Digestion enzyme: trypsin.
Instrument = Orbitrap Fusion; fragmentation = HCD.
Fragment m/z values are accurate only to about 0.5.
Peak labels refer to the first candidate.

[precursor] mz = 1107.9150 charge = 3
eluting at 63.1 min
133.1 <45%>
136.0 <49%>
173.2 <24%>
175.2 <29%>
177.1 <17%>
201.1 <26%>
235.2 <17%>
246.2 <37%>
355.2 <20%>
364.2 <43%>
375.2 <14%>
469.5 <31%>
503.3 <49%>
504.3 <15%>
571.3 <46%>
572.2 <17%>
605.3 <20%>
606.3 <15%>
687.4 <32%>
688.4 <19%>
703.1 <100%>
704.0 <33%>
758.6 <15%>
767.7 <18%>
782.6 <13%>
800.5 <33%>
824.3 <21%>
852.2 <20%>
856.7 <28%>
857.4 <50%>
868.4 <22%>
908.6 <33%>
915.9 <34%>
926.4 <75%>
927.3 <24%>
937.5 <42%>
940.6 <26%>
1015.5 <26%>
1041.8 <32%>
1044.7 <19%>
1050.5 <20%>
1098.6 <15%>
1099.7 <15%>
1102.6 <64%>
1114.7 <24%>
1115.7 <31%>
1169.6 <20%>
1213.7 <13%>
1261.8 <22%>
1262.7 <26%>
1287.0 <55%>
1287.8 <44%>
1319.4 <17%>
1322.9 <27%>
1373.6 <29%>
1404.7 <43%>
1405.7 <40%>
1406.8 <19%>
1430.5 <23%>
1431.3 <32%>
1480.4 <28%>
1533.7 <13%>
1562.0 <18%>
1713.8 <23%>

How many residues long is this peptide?
Residue count: 29.

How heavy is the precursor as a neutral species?
From (m/z − 1.00728) × 3 we get 3320.723 Da.

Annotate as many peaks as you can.
y12++ 703.1, y22++ 1287.0, imm(Y) 136.0, y4 503.3, b3 364.2, y12 1404.7, y8 937.5, y12 M+1 1405.7, y2 246.2, y24+++ 915.9, y7 800.5, y6 687.4, y8++ 469.5, y1 175.2, b2 201.1, b25+++ 940.6, a2 173.2, y25++ 1430.5, b22++ 1261.8, y14++ 824.3, y13++ 767.7, y4 M+1 504.3, y3 375.2, y7-H2O or y20+++ 782.6, y13 1533.7

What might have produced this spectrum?
SLYVDTAPMRGQIQDIEPEQIHLAIKEAR
Match probability: 0.99

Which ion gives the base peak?
The m/z 703.1 peak is y12++, meaning the last 12 residues (PEQIHLAIKEAR), charge 2+.

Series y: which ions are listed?
y1, y2, y3, y4, y6, y7, y8, y12, y13, y14, y22, y24 and y25.

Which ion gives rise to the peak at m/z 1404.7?
Assignment for m/z 1404.7: y12, i.e. the last 12 residues (PEQIHLAIKEAR), charge 1+.